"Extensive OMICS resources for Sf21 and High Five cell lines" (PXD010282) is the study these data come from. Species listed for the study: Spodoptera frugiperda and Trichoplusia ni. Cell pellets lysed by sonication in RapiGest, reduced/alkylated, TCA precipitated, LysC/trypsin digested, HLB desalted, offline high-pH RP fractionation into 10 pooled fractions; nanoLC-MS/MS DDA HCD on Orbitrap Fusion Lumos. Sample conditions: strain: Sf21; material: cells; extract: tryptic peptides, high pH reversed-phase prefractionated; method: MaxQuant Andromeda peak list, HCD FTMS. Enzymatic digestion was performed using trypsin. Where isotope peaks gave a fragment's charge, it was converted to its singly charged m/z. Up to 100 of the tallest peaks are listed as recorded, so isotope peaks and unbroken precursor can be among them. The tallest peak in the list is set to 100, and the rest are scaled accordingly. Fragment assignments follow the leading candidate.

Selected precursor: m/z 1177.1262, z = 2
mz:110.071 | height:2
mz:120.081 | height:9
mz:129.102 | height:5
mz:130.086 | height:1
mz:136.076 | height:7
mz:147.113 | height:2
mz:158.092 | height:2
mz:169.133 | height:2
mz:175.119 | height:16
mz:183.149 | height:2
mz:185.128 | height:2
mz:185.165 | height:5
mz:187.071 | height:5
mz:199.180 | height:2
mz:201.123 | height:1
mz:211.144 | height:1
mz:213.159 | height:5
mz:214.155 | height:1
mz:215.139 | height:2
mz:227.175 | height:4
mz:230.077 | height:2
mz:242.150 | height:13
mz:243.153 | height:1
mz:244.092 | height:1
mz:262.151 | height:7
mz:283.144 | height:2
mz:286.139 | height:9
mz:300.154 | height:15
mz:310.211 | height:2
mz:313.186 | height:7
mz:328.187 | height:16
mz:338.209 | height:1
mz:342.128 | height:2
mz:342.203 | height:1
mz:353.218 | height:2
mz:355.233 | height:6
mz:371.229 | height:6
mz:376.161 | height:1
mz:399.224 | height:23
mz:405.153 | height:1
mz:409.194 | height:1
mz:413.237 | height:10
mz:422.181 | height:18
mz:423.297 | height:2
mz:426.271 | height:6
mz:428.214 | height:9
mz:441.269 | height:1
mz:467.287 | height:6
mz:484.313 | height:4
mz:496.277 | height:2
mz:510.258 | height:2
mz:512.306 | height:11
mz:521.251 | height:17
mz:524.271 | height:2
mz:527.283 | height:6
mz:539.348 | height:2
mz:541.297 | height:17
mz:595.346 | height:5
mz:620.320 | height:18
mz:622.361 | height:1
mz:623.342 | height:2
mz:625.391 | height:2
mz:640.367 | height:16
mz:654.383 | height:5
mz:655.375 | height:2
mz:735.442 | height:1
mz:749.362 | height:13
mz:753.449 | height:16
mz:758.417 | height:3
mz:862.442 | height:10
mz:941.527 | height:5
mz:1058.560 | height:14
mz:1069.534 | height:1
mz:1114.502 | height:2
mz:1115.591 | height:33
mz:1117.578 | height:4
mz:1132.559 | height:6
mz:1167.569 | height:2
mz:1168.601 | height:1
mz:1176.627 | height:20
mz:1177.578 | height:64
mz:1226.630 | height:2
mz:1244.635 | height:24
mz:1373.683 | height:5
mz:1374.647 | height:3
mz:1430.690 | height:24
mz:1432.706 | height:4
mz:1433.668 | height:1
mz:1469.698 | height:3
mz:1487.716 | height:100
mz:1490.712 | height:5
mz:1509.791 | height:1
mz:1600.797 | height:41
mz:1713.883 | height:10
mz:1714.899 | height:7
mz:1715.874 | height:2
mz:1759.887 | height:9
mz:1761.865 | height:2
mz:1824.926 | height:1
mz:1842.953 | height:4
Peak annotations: y1 (175.119); y2 (262.151); y3 (422.181); y4 (521.251); y5 (620.320); y6 (749.362); y7 (862.442); y9 (1058.560); y10 (1115.591); y11 (1244.635); y12 (1373.683); y13 (1430.690); y14 (1487.716); y15 (1600.797); y16 (1713.883); b2 (213.159); b3 (328.187); b4 (399.224); b5 (512.306); b6 (640.367); b7 (753.449); y1-17 (158.092); y3-17 (405.153); y11-18 (1226.630); y14-18 (1469.698); y17-17 (1824.926); b6-18 (622.361); b6-17 (623.342); b7-18 (735.442); a2 (185.165); a4 (371.229); a5 (484.313); parent-17^2 (1168.601); int(AL) (185.128); int(DA) (187.071); int(LL-28) (199.180); int(LQ-28) (214.155); int(LL) (227.175); int(LQ) (242.150); int(GGE) (244.092); int(VDA) (286.139); int(DAL) (300.154); int(PVL) (310.211); int(ALQ) (313.186); int(VLE) (342.203); int(LQL) (355.233); int(ALQL) (426.271); int(DALQ) (428.214); int(VLEV) (441.269); int(LQ) isotope (243.153); y16 isotope (1714.899)
Suggested sequence: IVDALQLLGGEEGPVLEVVC[Carbamidomethyl]SR
Assignment confidence: confident
Elemental formula: C102H173N27O34S | Calculated mass: 2352.2359 Da | Measured neutral mass: 2352.238 Da